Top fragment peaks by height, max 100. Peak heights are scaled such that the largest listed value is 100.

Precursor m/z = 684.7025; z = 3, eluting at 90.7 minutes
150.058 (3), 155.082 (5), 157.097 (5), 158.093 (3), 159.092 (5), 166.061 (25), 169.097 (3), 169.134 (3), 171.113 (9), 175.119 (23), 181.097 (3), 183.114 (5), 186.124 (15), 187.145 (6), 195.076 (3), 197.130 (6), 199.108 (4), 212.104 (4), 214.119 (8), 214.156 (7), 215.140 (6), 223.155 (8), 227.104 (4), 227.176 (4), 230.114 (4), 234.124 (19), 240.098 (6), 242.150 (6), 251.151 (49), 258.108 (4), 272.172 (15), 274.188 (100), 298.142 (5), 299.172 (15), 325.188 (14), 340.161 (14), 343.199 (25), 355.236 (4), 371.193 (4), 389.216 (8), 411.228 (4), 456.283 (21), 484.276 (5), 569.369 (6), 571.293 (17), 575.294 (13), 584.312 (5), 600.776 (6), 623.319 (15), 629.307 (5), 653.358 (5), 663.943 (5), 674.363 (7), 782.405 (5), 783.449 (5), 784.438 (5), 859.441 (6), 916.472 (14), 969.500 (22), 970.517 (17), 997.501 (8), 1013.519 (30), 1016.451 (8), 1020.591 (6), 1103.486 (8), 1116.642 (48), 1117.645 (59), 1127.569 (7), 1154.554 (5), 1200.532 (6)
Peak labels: {"y1": 175.119, "y2": 274.188, "y3": 389.216, "y4": 575.294, "y5": 674.363, "y7": 859.441, "y8": 916.472, "y9": 1013.519, "y10": 1127.569, "b2": 215.140, "b3": 343.199, "b4": 456.283, "b5": 569.369, "y1-NH3": 158.093, "b2-H2O": 197.130, "b3-H2O": 325.188, "a2": 187.145, "PGG internal": 212.104, "PGGQ internal": 340.161, "QLI internal": 355.236, "IEQ internal": 371.193, "QLIE internal": 484.276, "W immonium": 159.092}
Best hit: ITQLIEQVNPGGQVWN[Deamidated]VR (confident)
Modifications: deamidation on N16 | Monoisotopic mass: 2051.0800 Da | Explained intensity: 40% | Backbone bonds with an ion: 13 of 17 | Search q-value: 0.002

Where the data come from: Sample origin: Nitrospira marina Nb-295. Sample details: strain: Nb-295; material: cells. The enzyme used for digestion was trypsin. Measurements were performed with Q Exactive as the instrument.